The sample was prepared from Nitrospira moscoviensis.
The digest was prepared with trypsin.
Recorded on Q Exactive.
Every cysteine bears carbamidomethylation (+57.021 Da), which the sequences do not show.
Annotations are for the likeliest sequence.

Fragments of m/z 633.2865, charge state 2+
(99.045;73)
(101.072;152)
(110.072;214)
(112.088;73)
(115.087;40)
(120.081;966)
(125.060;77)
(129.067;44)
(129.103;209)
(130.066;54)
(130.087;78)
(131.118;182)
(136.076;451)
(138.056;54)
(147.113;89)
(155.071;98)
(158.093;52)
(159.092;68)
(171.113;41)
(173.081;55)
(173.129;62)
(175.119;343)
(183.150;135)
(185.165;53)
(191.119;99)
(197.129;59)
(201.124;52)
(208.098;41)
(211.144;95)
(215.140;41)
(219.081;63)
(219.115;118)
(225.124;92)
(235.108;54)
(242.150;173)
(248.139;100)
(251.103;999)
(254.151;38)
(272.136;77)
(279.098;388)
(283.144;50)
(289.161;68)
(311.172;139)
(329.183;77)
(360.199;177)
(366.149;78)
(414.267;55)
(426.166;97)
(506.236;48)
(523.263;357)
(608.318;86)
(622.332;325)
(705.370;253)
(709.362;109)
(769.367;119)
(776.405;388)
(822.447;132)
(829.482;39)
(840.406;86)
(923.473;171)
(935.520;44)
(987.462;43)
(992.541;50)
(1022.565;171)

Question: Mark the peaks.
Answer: 175.119 -> y1 | 289.161 -> y2 | 360.199 -> y3 | 523.263 -> y4 | 622.332 -> y5 | 769.367 -> y6 | 840.406 -> y7 | 279.098 -> b2 | 426.166 -> b3 | 158.093 -> y1-17 | 272.136 -> y2-17 | 506.236 -> y4-17 | 705.370 -> y6-64 | 776.405 -> y7-64 | 923.473 -> y8-64 | 251.103 -> a2 | 191.119 -> FA-28 internal | 219.081 -> AM(+15.99) internal | 219.115 -> FA internal | 235.108 -> YA internal | 366.149 -> FAM(+15.99) internal | 112.088 -> imm R-17 | 120.081 -> imm F | 136.076 -> imm Y

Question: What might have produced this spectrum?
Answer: DYFAM(+15.99)VYANR - very high, 99%

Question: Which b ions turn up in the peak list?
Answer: b2 and b3.

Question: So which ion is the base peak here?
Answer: The ion a2 gives the peak at m/z 251.103; it corresponds to the first 2 residues (DY), charge 1+, minus CO.